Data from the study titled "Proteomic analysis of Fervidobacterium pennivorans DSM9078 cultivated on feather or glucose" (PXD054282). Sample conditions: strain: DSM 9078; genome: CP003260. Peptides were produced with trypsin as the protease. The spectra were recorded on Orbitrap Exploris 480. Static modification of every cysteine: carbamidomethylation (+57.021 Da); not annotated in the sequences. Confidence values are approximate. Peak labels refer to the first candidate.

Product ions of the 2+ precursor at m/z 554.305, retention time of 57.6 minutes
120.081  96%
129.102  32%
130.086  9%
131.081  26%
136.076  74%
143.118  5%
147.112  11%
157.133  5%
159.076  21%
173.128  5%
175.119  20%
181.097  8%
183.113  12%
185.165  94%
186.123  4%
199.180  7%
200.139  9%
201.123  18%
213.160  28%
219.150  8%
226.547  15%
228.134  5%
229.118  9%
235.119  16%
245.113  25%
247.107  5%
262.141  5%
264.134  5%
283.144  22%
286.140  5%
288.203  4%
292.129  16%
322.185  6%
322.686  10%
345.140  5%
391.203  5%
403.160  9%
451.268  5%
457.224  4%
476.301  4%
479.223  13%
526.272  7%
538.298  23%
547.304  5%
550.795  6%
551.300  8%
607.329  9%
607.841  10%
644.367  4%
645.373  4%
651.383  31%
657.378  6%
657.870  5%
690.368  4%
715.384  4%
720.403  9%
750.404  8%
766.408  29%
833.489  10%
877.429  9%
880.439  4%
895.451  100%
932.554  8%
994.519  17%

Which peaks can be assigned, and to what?
175.119 = y1, 288.203 = y2, 451.268 = y3, 538.298 = y4, 651.383 = y5, 766.408 = y6, 895.451 = y7, 994.519 = y8, 213.160 = b2, 457.224 = b4, 185.165 = a2, 173.128 = int(IS-28), 183.113 = int(IS-18), 201.123 = int(IS), 229.118 = int(VE), 136.076 = immonium Y

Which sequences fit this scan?
LVEDISYIR
Est. probability: 0.99

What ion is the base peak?
Peak at m/z 895.451, assigned y7: the last 7 residues (EDISYIR), charge 1+.